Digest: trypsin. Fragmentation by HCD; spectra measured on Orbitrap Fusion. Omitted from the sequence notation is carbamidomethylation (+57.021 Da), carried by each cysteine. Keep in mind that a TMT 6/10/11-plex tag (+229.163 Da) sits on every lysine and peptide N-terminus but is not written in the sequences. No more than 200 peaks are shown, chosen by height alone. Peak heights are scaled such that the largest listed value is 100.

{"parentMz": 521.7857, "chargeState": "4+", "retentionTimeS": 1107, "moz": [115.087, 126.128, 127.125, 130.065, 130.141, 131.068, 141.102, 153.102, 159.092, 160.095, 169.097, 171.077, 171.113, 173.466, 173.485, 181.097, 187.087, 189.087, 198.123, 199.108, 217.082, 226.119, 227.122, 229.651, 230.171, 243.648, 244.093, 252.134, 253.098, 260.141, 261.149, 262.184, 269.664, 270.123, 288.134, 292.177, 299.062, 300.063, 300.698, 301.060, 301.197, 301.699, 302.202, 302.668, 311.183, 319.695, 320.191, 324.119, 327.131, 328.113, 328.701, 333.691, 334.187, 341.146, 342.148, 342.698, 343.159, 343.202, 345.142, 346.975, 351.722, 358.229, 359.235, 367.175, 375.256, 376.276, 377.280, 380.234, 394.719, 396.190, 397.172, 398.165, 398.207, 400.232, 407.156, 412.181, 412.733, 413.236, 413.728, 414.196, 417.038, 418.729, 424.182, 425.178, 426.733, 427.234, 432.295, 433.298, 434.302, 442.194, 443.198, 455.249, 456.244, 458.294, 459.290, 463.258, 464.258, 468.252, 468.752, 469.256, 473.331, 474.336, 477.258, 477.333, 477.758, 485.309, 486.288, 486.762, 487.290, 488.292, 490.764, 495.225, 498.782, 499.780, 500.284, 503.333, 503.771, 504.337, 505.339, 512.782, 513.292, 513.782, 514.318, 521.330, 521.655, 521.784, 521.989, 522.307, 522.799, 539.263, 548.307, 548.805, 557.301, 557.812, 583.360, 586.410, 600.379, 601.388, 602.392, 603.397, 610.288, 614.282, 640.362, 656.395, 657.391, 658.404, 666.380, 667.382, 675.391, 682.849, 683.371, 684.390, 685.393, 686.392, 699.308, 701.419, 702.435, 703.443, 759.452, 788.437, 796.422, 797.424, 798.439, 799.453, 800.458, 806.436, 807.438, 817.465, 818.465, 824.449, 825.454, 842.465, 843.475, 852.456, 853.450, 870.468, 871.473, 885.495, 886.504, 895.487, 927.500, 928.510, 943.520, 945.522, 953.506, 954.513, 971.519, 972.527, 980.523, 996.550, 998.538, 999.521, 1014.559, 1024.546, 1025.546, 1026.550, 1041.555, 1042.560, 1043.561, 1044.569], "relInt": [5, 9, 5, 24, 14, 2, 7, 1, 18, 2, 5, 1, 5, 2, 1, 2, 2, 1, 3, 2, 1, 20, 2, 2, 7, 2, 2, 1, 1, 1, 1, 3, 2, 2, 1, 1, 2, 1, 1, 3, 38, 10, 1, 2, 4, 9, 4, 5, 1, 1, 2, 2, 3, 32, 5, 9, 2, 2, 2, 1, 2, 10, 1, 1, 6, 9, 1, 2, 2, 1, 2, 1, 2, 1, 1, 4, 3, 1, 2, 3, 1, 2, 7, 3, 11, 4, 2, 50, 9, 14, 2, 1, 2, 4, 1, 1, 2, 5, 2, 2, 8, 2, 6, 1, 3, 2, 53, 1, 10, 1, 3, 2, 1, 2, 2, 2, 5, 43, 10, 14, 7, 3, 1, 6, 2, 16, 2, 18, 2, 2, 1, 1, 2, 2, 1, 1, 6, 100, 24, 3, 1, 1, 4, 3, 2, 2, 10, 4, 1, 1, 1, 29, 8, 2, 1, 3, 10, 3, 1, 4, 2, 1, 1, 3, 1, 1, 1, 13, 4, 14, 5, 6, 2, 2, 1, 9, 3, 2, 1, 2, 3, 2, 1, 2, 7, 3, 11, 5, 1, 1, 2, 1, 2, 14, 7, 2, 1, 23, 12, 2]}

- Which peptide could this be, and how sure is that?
  QQPTWTAPQDTPAGK (confidence 0.99)

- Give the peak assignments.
  y4 at 601.388, b2 at 486.288, y2 at 433.298, y3 at 504.337, y4^2 at 301.197, internal PQD at 341.146, b4 at 684.390, y4 iso1 at 602.392, b7 at 1042.560, internal QP at 226.119, immonium W at 159.092, prec^4 at 521.784, b7-H2O at 1024.546, tag reporter at 130.141, internal PQDT at 442.194, y8-H2O^2 at 512.782, y6 at 817.465, b7 iso1 at 1043.561, b6 at 971.519, b1 at 358.229, b4-H2O at 666.380, y4^2 iso1 at 301.699, y5 at 702.435, b2 iso1 at 487.290, y3 iso1 at 505.339, y1 at 376.276, tag reporter at 126.128, b5 at 870.468, y2 iso1 at 434.302, b4 iso1 at 685.393, b7-H2O iso1 at 1025.546, b6-H2O at 953.506, tag ion at 230.171, internal AP-CO at 141.102, internal AP at 169.097, internal PT-CO at 171.113, internal PQD iso1 at 342.148, tag reporter at 127.125, b6 iso1 at 972.527, internal APQD at 412.181, b4-H2O iso1 at 667.382, y6 iso1 at 818.465, a2 at 458.294, internal QP-CO at 198.123, y6-H2O at 799.453, b6-H2O iso1 at 954.513, y4 iso2 at 603.397, a4 at 656.395, b5 iso1 at 871.473, y5 iso1 at 703.443, b7 iso2 at 1044.569, y7 at 945.522, internal TW-H2O at 270.123, y5^2 at 351.722, internal QD at 244.093, internal PT-H2O at 181.097, b7-H2O iso2 at 1026.550, internal PQDT iso1 at 443.198, a7 at 1014.559, b4 iso2 at 686.392, internal PT at 199.108, internal QP iso1 at 227.122, internal TAPQ at 398.207, immonium W iso1 at 160.095, b5-H2O at 852.456, y7-H2O^2 at 464.258, internal QDT at 345.142, y4^2 iso2 at 302.202, y6-H2O^2 at 400.232, y6-H2O iso1 at 800.458, internal DT-CO at 189.087, internal QDT-H2O at 327.131, y9-H2O^2 iso1 at 548.805, internal TW-CO at 260.141, y9-H2O^2 at 548.307, internal DT at 217.082, y1 iso1 at 377.280, b1 iso1 at 359.235, b2 iso2 at 488.292, a6 at 943.520, internal PQDTPA at 610.288, internal TW at 288.134

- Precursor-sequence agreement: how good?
  With a calculated m/z of 521.7849, the error comes to +1.6 ppm.

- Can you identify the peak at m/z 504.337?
  The peak at m/z 504.337 is y3: the last 3 residues (AGK), charge 1+.

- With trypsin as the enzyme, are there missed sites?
  Count: 0.